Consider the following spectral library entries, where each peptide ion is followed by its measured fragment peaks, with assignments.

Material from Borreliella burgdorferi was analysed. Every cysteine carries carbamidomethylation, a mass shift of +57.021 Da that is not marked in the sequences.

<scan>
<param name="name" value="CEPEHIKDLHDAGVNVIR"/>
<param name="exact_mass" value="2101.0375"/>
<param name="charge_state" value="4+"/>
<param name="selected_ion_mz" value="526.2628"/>
<mz>899.504 898.501 854.418 843.470 799.433 793.944 729.398 728.444 728.390 725.414 691.354 677.411 668.872 657.406 604.997 547.311 543.274 530.343 529.632 501.316 485.760 427.712 387.272 380.194 346.181 291.065 288.204 276.156 263.070 251.151 245.060 199.144 199.054 175.119 171.149 136.076 134.027 129.102 120.081 110.071</mz>
<intensity>2222 1809 5783 7912 4235 2708 2063 4293 2031 2169 6872 5125 2484 5340 8522 2305 2191 2431 2580 5288 1789 1739 1951 2851 2111 2578 2150 1931 9999 4778 1928 2066 1925 3022 2103 1875 3267 2816 2013 2651</intensity>
<annotation>"" "" "" "y8" "" "y14++" "" "y7" "" "y13++" "" "" "y12++" "y6" "y16+++" "y10++" "" "" "y14+++" "y4" "" "" "y3" "internal-EHI" "" "" "y2" "" "" "internal-HI" "" "" "" "y1" "" "" "" "" "" "immonium H"</annotation>
</scan>
Posterior probability: 90%

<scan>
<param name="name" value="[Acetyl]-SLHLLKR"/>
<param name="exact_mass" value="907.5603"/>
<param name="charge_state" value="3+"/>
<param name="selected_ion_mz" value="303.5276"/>
<mz>529.384 510.231 471.235 461.250 416.299 362.182 294.661 288.203 286.188 286.131 275.209 267.109 251.151 249.098 221.103 216.066 203.093 198.055 195.076 194.093 193.109 176.082 175.119 174.055 167.081 147.113 147.044 146.060 136.076 130.086 129.102 120.056 119.049 112.087 110.071 107.049 102.055 86.096 84.081 84.044</mz>
<intensity>888 965 814 640 1884 1361 992 1636 2247 957 647 790 857 4535 5523 1429 1279 768 6371 636 652 1037 8459 1520 795 1903 646 814 4506 1775 6167 701 905 988 8035 3086 999 9999 5319 2148</intensity>
<annotation>"y4" "" "" "" "y3" "b3-H2O" "" "" "y2-NH3" "" "" "" "" "" "" "" "" "" "" "" "" "" "y1" "" "" "" "" "" "" "" "" "" "" "immonium R-NH3" "immonium H" "" "a1" "immonium L/I" "immonium K-NH3" ""</annotation>
</scan>
Posterior probability: 98%